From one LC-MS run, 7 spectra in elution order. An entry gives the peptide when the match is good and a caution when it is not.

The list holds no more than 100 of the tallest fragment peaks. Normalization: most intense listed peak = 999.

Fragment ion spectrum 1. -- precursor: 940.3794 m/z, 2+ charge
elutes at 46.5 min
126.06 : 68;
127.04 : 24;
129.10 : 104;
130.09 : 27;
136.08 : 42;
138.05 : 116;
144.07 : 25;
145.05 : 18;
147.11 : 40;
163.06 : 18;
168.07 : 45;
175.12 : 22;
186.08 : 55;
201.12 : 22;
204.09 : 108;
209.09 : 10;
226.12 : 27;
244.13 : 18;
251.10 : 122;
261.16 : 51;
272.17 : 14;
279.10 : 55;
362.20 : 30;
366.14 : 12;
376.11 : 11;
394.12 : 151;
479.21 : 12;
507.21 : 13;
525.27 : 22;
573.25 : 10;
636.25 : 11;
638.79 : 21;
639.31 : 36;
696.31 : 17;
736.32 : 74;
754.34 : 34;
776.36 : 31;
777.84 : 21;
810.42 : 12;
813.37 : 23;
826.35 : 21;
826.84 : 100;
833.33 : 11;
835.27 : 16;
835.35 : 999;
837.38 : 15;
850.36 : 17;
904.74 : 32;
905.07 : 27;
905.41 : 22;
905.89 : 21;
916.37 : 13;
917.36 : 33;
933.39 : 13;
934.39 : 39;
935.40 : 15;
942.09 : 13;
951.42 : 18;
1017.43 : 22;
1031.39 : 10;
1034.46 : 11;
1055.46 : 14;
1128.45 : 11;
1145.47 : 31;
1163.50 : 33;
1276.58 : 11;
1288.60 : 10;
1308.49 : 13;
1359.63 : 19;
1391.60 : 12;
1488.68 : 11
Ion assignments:
mz,ion
175.12,y1
525.27,b4
639.31,b5
813.37,b7
Proposed sequence: VKC[+57.0215]HNSSEGQNC[+57.0215]C[+57.0215]SGR
ID confidence: 90%
Runners-up: -
Calculated monoisotopic mass: 1878.7519 Da; Protein's organism: Bombyx mori

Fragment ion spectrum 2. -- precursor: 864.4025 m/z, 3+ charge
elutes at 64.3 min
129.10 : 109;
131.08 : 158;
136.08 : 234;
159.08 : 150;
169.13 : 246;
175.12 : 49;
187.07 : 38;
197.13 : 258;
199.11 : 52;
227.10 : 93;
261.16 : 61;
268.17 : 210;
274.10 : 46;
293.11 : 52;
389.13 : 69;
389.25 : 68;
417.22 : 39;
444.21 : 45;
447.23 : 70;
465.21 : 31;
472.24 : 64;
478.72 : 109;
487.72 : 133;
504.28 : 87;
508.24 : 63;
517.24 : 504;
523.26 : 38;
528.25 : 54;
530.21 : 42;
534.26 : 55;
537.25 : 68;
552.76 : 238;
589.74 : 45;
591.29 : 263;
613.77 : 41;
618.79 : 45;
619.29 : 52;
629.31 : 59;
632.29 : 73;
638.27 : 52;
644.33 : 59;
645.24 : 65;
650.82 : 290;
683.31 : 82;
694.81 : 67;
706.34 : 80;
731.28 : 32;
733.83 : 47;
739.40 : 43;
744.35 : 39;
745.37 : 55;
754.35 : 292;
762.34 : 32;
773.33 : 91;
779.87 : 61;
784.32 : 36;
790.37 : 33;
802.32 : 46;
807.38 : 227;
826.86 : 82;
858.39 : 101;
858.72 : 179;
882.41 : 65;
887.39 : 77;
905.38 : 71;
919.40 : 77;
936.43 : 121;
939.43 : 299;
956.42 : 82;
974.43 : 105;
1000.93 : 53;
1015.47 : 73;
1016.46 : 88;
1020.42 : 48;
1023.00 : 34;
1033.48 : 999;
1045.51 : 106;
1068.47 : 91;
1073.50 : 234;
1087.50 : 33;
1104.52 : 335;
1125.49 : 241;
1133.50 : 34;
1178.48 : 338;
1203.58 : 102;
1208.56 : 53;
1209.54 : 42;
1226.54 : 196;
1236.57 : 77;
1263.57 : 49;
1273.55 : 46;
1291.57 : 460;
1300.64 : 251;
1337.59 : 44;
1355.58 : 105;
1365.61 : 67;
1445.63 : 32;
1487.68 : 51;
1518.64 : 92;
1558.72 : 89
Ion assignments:
mz,ion
261.16,y2
131.08,y2++
389.25,y3
504.28,y4
706.34,y6
807.38,y7
936.43,y8
1033.48,y9
517.24,y9++
1104.52,y10
552.76,y10++
1203.58,y11
1300.64,y12
650.82,y12++
1023.00,y19++
159.08,b2
274.10,b3
389.13,b4
1178.48,b12
589.74,b12++
1291.57,b13
694.81,b14++
1487.68,b15
744.35,b15++
1558.72,b16
779.87,b16++
129.10,y1-H2O
790.37,y7-NH3
919.40,y8-NH3
1015.47,y9-H2O
1016.46,y9-NH3
508.24,y9-H2O++
1087.50,y10-NH3
1208.56,y23-NH3++
731.28,b8-H2O
802.32,b9-H2O
1273.55,b13-H2O
1263.57,a13
169.13,internal-PV-CO
187.07,internal-AD
197.13,internal-PV
199.11,internal-PE-CO
227.10,internal-PE
268.17,internal-PVA
472.24,internal-KDDI
530.21,internal-PETSD
645.24,internal-PETSDD
Proposed sequence: SADDSATTAKDDIPVAPETSDDKNK
ID confidence: 99%
Runners-up: -
Calculated monoisotopic mass: 2590.1882 Da; Protein's organism: Bombyx mori

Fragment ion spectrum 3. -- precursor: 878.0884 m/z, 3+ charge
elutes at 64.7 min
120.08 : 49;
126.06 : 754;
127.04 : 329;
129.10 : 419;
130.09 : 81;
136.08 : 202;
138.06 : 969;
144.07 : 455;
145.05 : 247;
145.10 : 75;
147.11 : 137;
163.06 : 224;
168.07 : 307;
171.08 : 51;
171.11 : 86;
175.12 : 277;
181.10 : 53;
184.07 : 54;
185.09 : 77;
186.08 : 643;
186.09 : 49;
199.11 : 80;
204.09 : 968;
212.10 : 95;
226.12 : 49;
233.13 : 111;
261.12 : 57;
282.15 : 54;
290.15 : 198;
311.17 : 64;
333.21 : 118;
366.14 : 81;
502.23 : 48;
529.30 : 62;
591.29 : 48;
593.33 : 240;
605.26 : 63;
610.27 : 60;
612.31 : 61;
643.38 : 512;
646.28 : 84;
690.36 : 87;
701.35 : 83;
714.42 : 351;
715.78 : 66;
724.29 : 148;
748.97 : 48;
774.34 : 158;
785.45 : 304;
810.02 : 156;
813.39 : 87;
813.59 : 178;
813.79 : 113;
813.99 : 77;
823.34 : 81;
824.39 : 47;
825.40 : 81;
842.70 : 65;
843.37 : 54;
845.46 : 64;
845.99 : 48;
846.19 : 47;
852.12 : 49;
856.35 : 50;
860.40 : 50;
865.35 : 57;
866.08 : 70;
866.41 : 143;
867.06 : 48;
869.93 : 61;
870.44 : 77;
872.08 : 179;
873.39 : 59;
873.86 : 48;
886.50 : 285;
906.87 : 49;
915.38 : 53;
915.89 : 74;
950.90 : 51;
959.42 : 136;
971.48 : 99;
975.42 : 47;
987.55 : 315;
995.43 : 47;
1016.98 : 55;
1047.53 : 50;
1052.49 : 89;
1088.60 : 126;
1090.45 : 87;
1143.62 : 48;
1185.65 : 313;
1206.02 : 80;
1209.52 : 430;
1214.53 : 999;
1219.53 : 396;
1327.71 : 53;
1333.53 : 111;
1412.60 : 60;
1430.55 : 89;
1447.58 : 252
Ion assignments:
mz,ion
147.11,y1
333.21,y3
643.38,y6
714.42,y7
785.45,y8
886.50,y9
987.55,y10
1088.60,y11
1185.65,y12
593.33,y12++
529.30,b5
701.35,b7
975.42,b9
1090.45,b10
1333.53,b12
1447.58,b13
724.29,b13++
823.34,b15++
873.86,b16++
995.43,b19++
129.10,y1-H2O
130.09,y1-NH3
843.37,b8-H2O
1430.55,b13-NH3
715.78,b13-NH3++
865.35,b16-NH3++
915.38,b17-H2O++
950.90,b18-H2O++
872.08,p-H2O+++
311.17,internal-PNV
915.89,b17-H2O++ M+1
Proposed sequence: KLSEAGDC[+57.0215]NDENNPTTTAAPNVSVK
ID confidence: 99%
Runners-up: -
Calculated monoisotopic mass: 2631.2082 Da

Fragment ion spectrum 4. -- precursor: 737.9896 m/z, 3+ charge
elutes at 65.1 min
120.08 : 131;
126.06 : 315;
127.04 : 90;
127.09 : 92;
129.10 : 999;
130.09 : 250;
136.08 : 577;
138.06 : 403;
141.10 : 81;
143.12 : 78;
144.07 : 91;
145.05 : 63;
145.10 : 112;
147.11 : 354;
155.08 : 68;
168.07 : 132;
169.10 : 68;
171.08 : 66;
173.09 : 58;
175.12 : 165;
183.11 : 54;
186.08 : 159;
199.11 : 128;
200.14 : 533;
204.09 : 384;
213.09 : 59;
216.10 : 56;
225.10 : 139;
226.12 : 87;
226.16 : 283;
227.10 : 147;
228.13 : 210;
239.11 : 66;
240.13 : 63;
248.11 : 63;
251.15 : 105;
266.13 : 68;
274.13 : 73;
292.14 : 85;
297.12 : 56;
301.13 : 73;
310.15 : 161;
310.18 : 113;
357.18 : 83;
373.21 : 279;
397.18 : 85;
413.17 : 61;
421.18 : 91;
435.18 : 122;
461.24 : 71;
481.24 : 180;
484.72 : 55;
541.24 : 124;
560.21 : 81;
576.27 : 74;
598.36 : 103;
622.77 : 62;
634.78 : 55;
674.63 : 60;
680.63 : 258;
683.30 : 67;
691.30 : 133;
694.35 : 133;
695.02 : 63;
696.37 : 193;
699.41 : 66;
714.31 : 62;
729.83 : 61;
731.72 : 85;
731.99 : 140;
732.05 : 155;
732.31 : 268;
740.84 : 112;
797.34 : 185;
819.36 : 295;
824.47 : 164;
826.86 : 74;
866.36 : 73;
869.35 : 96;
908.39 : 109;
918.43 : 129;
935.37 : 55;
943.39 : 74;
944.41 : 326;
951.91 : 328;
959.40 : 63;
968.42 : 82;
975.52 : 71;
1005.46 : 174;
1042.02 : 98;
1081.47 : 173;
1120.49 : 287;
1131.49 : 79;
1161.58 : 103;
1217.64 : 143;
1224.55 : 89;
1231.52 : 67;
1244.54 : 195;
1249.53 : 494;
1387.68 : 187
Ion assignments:
mz,ion
147.11,y1
310.18,y2
481.24,y4
683.30,y6
797.34,y7
944.41,y8
1081.47,y9
541.24,y9++
1244.54,y10
622.77,y10++
740.84,y12++
826.86,y14++
908.39,y15++
680.63,y17+++
714.31,y18+++
173.09,b2
310.15,b3
397.18,b4
869.35,b8
435.18,b8++
968.42,b9
484.72,b9++
1131.49,b10
634.78,b11++
866.36,b15++
129.10,y1-H2O
130.09,y1-NH3
155.08,b2-H2O
292.14,b3-H2O
145.10,a2
731.99,p-H2O+++
732.31,p-NH3+++
120.08,immonium F
136.08,immonium Y
Proposed sequence: ATHSYGDHVYHFNSDGNYK
ID confidence: 99%
Runners-up: -
Calculated monoisotopic mass: 2210.9406 Da; Protein's organism: Bombyx mori
Another precursor seems to contribute: KPQDNLKPEGEFETPKPEK (3+, m/z 737.72): b2 226.16, y3 373.21, y5 598.36, b6 696.37, y6 699.41, b7 824.47, y8 975.52, y10 1161.58, y12 1387.68

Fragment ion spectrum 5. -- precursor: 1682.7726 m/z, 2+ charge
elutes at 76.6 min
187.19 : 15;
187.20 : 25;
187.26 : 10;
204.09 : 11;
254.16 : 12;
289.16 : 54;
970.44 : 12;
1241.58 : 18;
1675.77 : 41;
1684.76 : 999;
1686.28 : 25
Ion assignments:
mz,ion
289.16,y2
254.16,b2
Proposed sequence: RPPYSQPGNQDISPGGGSPYNPEPENQPDNR
ID confidence: 60%
Runners-up: -

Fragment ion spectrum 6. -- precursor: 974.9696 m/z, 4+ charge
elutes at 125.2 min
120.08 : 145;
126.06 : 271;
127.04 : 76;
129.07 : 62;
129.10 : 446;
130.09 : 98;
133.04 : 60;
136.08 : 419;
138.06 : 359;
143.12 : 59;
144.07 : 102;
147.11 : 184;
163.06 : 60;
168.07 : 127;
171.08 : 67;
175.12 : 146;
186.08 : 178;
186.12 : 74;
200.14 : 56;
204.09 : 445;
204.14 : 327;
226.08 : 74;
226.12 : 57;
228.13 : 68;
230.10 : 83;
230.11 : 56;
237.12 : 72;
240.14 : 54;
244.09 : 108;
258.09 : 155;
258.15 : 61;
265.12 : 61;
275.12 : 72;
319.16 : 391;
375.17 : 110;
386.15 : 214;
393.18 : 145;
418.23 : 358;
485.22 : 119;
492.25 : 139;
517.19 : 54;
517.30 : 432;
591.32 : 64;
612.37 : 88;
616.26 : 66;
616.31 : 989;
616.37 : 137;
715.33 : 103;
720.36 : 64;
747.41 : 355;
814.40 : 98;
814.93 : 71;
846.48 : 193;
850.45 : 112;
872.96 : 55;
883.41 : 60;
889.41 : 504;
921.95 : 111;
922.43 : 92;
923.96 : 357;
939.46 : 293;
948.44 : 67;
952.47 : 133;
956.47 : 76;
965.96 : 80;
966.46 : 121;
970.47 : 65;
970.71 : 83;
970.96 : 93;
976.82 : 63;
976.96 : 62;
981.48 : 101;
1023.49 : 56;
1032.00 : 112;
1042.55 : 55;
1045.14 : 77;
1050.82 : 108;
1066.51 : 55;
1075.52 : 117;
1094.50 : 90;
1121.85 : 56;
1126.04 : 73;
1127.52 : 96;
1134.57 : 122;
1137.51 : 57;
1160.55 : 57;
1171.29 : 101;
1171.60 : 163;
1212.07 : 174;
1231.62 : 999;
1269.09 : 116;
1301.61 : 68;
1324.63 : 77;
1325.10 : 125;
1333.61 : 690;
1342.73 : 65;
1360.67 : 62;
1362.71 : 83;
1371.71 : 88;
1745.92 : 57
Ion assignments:
mz,ion
147.11,y1
204.14,y2
319.16,y3
418.23,y4
517.30,y5
616.37,y6
747.41,y7
846.48,y8
1134.57,y10
1231.62,y11
616.31,y11++
1360.67,y12
265.12,b2
393.18,b3
492.25,b4
591.32,b5
720.36,b6
1342.73,b11
814.93,b14++
850.45,b15++
923.96,b16++
981.48,b17++
1032.00,b18++
1075.52,b19++
1126.04,b20++
1212.07,b22++
1269.09,b23++
1333.61,b24++
889.41,b24+++
1050.82,b28+++
1094.50,b29+++
1127.52,b30+++
1160.55,b31+++
129.10,y1-H2O
130.09,y1-NH3
186.12,y2-H2O
375.17,b3-H2O
1023.49,b18-NH3++
1066.51,b19-H2O++
1325.10,b24-NH3++
237.12,a2
970.71,p-NH3++++
200.14,internal-QV-CO
226.08,internal-NE-H2O
228.13,internal-QV
230.10,internal-PC[+57.0215]-CO
230.11,internal-TQ
240.14,internal-EK-H2O
244.09,internal-NE
258.09,internal-PC[+57.0215]
258.15,internal-EK
386.15,internal-PC[+57.0215]Q
485.22,internal-PC[+57.0215]QV
616.26,internal-PC[+57.0215]QVM
715.33,internal-PC[+57.0215]QVMV
120.08,immonium F
133.04,immonium C(cam)
136.08,immonium Y
970.96,p-NH3++++ M+1
Proposed sequence: YTQVVEKPFHISQAAM[+15.9949]DTSTGDNEPC[+57.0215]QVMVVVDGK
ID confidence: 99%
Runners-up: -
Calculated monoisotopic mass: 3895.8067 Da; Protein's organism: Bombyx mori

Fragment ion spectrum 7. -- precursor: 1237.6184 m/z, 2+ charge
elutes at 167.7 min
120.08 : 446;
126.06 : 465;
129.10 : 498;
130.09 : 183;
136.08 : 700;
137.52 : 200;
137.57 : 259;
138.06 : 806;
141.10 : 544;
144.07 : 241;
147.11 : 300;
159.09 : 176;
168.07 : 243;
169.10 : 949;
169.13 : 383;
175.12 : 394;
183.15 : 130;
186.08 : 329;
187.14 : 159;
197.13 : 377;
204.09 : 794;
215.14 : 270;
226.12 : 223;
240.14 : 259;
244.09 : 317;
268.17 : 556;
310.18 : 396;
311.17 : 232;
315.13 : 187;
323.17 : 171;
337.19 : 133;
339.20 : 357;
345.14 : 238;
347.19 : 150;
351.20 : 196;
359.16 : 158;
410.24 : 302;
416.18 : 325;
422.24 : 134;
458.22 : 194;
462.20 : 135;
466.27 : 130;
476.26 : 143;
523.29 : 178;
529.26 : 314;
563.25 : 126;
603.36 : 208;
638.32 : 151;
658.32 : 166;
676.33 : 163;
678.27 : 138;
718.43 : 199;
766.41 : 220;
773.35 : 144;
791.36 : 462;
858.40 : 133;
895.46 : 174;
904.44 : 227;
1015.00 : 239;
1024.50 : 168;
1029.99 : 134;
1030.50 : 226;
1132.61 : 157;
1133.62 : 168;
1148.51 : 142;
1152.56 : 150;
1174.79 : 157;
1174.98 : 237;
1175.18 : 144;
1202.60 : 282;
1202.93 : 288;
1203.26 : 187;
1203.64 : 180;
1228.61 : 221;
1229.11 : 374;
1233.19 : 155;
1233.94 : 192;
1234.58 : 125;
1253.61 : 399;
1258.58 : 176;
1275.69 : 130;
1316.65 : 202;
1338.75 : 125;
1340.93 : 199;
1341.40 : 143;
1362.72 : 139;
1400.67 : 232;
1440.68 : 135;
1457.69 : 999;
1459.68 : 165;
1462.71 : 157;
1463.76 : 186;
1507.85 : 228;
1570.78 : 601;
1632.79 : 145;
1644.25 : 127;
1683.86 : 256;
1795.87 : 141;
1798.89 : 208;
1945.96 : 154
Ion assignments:
mz,ion
147.11,y1
310.18,y2
523.29,y4
638.32,y5
766.41,y6
895.46,y7
1024.50,y8
1152.56,y9
1253.61,y10
1400.67,y11
1457.69,y12
1570.78,y13
1683.86,y14
1798.89,y15
1945.96,y16
215.14,b2
458.22,b4
529.26,b5
676.33,b6
791.36,b7
904.44,b8
129.10,y1-H2O
130.09,y1-NH3
1440.68,y12-NH3
197.13,b2-H2O
658.32,b6-H2O
773.35,b7-H2O
187.14,a2
1228.61,p-H2O++
1229.11,p-NH3++
315.13,internal-DQA
345.14,internal-TDQ
359.16,internal-TQE
416.18,internal-TDQA
462.20,internal-DQAF
120.08,immonium F
136.08,immonium Y
Proposed sequence: ITDQAFDILGFTQEEKDNVYK
ID confidence: 50%
Runners-up: LTDQAFDILGFTQEEKDNVYK 50%
These differ only by I and L, which have the same mass.

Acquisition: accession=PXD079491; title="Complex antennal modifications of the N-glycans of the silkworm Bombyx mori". The material is from Bombyx mori. The digest was prepared with trypsin. Measured on Q Exactive HF (HCD).